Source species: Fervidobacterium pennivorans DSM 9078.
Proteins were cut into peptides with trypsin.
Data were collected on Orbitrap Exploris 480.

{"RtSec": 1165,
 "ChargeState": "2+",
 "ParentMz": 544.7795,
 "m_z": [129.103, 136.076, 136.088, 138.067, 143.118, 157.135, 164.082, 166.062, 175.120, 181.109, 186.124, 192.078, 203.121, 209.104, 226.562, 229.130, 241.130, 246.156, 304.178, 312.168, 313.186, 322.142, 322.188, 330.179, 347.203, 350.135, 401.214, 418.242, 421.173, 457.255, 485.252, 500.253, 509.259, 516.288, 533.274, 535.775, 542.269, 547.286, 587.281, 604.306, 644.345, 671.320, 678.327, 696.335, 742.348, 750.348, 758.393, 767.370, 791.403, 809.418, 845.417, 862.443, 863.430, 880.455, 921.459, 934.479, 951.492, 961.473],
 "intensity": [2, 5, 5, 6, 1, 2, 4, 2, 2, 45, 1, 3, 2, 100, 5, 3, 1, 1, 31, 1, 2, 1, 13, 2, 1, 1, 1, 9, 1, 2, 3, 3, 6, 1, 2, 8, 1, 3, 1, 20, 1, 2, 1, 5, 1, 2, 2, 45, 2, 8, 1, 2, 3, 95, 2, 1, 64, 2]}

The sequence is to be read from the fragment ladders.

In neutral form, the 2+ precursor at m/z 544.7795 has a mass of 1087.544 Da.

y series from the C-terminal end, starting value H2O + H+ (19.018):
y2 246.156: +227.138 = a gap (could be A + R, or L/I + N, or Q + V, in either order)
y3 347.203: +101.047 = T
y4 418.242: +71.039 = A
y5 547.286: +129.044 = E
y6 604.306: +57.020 = G
y7 767.370: +163.064 = Y
y8 880.455: +113.085 = L/I
y9 951.492: +71.037 = A
MH+ minus the last y ion: 137.06 = H

From the N-terminus, the b series, with one proton (1.007) as its origin:
b2 209.104: +208.097 = a gap (could be A + H, in either order)
b3 322.188: +113.084 = L/I
b4 485.252: +163.064 = Y
b5 542.269: +57.017 = G
b6 671.320: +129.051 = E
b7 742.348: +71.028 = A
MH+ - H2O - last b ion: 328.19 = a gap of unknown composition

The steps fix HALYGEAT<gap 227.138>, where a mass stands for residues that they leave open. Each L may be isoleucine.

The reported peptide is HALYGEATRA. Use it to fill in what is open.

The gap of 227.138 is RA, calculated 227.138.
Total: 1087.541 Da calculated, 1087.544 Da from the precursor.

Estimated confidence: very strong
Peak identities:
209.104,b2
880.455,y8
951.492,y9
767.370,y7
181.109,a2
304.178,b3-H2O
604.306,y6
322.188,b3
418.242,y4
535.775,prec-H2O(2+)
136.076,imm Y
485.252,b4
229.130,y2-NH3
500.253,b9(2+)
547.286,y5
863.430,y8-NH3
862.443,y8-H2O
330.179,y3-NH3
750.348,y7-NH3
671.320,b6
457.255,a4
246.156,y2
347.203,y3
401.214,y4-NH3
350.135,YGE internal
587.281,y6-NH3
421.173,YGEA internal
542.269,b5
742.348,b7